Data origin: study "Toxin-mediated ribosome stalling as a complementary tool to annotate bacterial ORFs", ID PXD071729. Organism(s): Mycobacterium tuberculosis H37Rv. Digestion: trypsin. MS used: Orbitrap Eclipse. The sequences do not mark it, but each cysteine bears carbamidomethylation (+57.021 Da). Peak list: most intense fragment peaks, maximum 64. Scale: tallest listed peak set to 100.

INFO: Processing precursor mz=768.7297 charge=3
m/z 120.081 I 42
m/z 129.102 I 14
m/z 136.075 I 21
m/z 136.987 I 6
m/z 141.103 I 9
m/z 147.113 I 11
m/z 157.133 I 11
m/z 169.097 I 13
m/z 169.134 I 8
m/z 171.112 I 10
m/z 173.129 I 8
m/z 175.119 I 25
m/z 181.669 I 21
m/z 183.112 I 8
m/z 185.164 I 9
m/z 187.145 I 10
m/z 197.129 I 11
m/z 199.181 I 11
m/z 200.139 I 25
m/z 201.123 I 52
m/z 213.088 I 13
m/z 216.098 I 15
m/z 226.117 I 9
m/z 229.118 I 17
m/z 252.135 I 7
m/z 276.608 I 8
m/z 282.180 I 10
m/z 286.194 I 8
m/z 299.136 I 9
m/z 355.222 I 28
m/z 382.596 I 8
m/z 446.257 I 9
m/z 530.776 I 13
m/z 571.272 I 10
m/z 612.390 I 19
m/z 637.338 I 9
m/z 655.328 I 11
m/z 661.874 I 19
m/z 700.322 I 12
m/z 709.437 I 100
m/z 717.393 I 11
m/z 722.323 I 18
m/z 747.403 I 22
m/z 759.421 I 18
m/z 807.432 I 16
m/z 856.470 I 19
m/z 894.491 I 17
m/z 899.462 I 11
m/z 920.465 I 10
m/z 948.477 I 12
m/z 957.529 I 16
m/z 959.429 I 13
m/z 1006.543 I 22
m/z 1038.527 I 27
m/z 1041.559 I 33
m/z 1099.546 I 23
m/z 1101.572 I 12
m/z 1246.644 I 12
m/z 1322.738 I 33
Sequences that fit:
- DIFNLRPDQFTTM(+15.99)PPQVLR, 99%
Calculated mass: 2303.1732 Da
Precursor mass error: -2.6 ppm
Backbone bonds with an ion: 9 of 18
Source protein: Restriction endonuclease (Rv3190c, O53336)
Taxon: Mycobacterium tuberculosis
Measured neutral mass: 2303.167 Da
Annotation: 175.119 (y_1), 612.390 (y_5), 709.437 (y_6), 355.222 (y_6^2), 957.529 (y_8), 1038.527 (y_17^2), 229.118 (b_2), 759.421 (b_6), 856.470 (b_7), 1099.546 (b_9), 1246.644 (b_10), 1041.559 (y_9-NH3), 899.462 (y_15-NH3^2), 1006.543 (y_17-CH4SO^2), 201.123 (a_2), 747.403 (precursor-CH4SO^3), 213.088 (internal PD), 226.117 (internal PQ), 120.081 (imm(F))